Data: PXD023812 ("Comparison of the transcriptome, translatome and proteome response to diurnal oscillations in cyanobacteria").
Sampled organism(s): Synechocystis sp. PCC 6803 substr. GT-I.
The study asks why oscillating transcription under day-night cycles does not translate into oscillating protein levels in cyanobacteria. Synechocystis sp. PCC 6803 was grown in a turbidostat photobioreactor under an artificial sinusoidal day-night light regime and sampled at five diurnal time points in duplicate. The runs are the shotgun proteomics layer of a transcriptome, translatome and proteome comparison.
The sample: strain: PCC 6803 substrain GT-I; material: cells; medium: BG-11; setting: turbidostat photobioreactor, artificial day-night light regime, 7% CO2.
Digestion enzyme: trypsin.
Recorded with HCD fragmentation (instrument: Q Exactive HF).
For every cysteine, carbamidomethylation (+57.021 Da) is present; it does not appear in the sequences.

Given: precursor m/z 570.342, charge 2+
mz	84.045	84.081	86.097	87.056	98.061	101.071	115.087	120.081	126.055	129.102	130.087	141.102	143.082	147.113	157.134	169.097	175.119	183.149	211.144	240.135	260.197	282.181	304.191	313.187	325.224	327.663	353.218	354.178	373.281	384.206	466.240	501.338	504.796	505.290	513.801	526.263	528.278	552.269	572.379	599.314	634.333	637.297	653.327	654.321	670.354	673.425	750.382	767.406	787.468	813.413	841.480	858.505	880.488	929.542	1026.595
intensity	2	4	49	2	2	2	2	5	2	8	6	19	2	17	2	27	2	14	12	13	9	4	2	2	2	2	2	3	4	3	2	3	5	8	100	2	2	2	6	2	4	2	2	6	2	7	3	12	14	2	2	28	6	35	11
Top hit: IPAANTAQIIK, 0.99
Modifications: none | Theoretical neutral mass: 1138.6710 Da | Matched intensity: 91% | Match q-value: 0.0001 | From protein: Sll0639 protein (sll0639, P72962) | Organism: Synechocystis sp. | Measured neutral mass: 1138.669 Da | Stretches of unproven order: none
Fragment annotation:
- y1, 147.113
- y2, 260.197
- y3, 373.281
- y4, 501.338
- y5, 572.379
- y6, 673.425
- y7, 787.468
- y8, 858.505
- y9, 929.542
- y10, 1026.595
- y10 2+, 513.801
- b2, 211.144
- b3, 282.181
- b4, 353.218
- b8, 767.406
- b9, 880.488
- y1-H2O, 129.102
- y1-NH3, 130.087
- y8-NH3, 841.480
- y10-H2O 2+, 504.796
- y10-NH3 2+, 505.290
- b8-NH3, 750.382
- a2, 183.149
- a4, 325.224
- int. AA-CO, 115.087
- int. PA-CO, 141.102
- int. AA, 143.082
- int. PA, 169.097
- int. PAA, 240.135
- int. AQI, 313.187
- int. PAAN, 354.178
- int. PAANTA, 526.263
- Imm-Q-NH3, 84.045
- Imm-K-NH3, 84.081
- Imm-L/I, 86.097
- Imm-N, 87.056
- Imm-Q, 101.071